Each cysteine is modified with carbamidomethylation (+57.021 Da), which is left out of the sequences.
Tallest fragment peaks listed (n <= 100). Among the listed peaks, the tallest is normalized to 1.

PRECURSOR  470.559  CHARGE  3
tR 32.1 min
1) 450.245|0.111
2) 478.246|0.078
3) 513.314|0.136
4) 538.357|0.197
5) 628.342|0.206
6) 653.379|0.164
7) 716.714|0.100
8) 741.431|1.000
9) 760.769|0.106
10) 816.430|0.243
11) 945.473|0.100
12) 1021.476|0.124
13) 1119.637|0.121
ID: VTDM[Oxidation]MYDLIHR
Certainty: 0.45
Lower-ranked matches: VTDMM[Oxidation]YDLIHR 0.45
The site of the modification is ambiguous.
Assigned peaks (best match): y4 (538.36) | y5 (653.38) | y6 (816.43)

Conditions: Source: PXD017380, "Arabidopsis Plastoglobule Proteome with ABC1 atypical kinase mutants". Sample species: Arabidopsis thaliana. Sample conditions: strain: Col-0; time: 2.5 weeks growth; medium: soil, 16 hour photoperiod. Proteolytic enzyme: trypsin. Acquisition was done on Q Exactive.